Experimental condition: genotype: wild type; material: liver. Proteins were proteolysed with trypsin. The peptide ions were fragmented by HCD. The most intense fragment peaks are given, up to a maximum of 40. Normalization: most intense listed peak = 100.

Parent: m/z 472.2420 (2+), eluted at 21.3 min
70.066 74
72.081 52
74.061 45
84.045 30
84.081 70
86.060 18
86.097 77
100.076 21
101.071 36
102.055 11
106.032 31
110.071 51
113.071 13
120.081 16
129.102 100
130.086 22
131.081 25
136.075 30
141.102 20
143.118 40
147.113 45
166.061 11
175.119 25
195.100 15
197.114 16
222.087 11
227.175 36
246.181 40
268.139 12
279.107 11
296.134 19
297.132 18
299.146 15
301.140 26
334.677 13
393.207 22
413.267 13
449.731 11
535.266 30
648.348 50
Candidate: TH[+57.0215]IC[+57.0215]VTR
Reliability: 50%
Alternative assignments: [+57.0215]-THIC[+57.0215]VTR [25%]
Neutral mass: 942.469 Da
Assignments (top candidate):
immonium L/I: 86.097
immonium V: 72.081
immonium H: 110.071
y5: 648.348
a1: 74.061
y4: 535.266
y1: 175.119
b2: 296.134
y4++: 268.139